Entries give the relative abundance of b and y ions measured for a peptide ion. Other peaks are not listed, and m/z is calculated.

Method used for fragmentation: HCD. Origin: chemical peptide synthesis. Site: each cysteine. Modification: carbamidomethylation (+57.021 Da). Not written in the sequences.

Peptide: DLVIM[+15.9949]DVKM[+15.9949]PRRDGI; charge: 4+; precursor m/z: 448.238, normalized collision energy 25
(132.102 2) (y1), (229.118 16) (b2), (328.187 1) (b3), (357.206 1) (y6++), (363.206 3) (y9+++), (430.724 1) (y7++), (450.560 13) (y11+++), (488.255 61) (y12+++)
(494.771 3) (y8++), (496.267 1) (b12+++), (521.278 100) (y13+++), (544.306 3) (y9++), (558.973 2) (y14+++), (601.819 13) (y10++), (675.337 30) (y11++), (731.879 4) (y12++)

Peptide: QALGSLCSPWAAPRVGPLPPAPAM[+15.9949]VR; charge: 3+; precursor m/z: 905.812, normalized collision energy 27
(175.119 21) (y1), (200.103 55) (b2), (313.187 55) (b3), (370.208 8) (b4), (427.731 41) (y8++), (570.325 10) (b6), (660.350 7) (y6), (737.422 61) (y14++)
(757.403 10) (y7), (772.940 56) (y15++), (808.459 16) (y16++), (826.422 7) (b16++), (854.455 30) (y8), (950.025 100) (y18++), (980.017 9) (b19++), (993.541 62) (y19++)
(1073.556 75) (y20++), (1130.098 24) (y21++), (1173.614 22) (y22++), (1202.125 41) (y23++), (1242.594 10) (b12), (1258.667 26) (y24++)

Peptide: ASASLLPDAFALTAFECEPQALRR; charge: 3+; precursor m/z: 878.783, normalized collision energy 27
(159.076 4) (b2), (175.119 2) (y1), (230.114 1) (b3), (317.146 6) (b4), (430.230 15) (b5), (543.314 9) (b6), (739.364 1) (y12++), (740.453 2) (y6)
(795.906 1) (y13++), (831.425 2) (y14++), (904.959 2) (y15++), (940.478 9) (y16++), (997.991 3) (y17++), (1029.526 2) (y8), (1046.518 100) (y18++), (1103.060 19) (y19++)
(1203.118 3) (y21++), (1238.636 1) (y22++)

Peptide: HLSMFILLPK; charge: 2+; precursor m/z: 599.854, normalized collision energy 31
(147.113 13) (y1), (244.166 100) (y2), (251.150 52) (b2), (338.182 5) (b3), (357.250 12) (y3), (365.191 3) (b6++), (421.733 2) (b7++), (469.223 4) (b4)
(470.334 5) (y4), (583.418 1) (y5), (616.291 14) (b5), (729.375 33) (b6), (730.486 1) (y6), (842.459 48) (b7), (861.527 4) (y7), (948.559 43) (y8)
(955.543 23) (b8), (1061.643 11) (y9)

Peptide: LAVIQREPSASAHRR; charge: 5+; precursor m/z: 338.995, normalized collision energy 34
(166.114 1) (y2++), (175.119 94) (y1), (185.128 80) (b2), (209.454 2) (y5+++), (234.643 15) (y3++), (270.162 29) (y4++), (284.197 26) (b3), (294.495 2) (y8+++)
(313.678 100) (y5++), (331.220 5) (y2), (341.224 2) (b6++), (349.196 90) (y6++), (389.543 9) (y10+++), (392.712 31) (y7++), (397.281 3) (b4), (405.745 1) (b7++)
(432.229 26) (y11+++), (441.239 23) (y8++), (468.279 6) (y3), (469.924 23) (y12+++), (502.946 3) (y13+++), (505.760 6) (y9++), (539.316 3) (y4), (784.417 1) (y7)
(810.483 3) (b7), (881.470 2) (y8)

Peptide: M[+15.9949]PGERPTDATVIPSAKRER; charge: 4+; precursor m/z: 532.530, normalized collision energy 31
(175.119 14) (y1), (245.095 6) (b2), (281.831 3) (y7+++), (422.243 66) (y7++), (478.785 33) (y8++), (536.740 5) (b10++), (566.320 6) (y15+++), (578.844 20) (y10++)
(609.334 15) (y16+++), (614.362 22) (y11++), (628.341 89) (y17+++), (660.692 100) (y18+++), (722.399 3) (y13++), (770.926 6) (y14++), (843.480 13) (y7)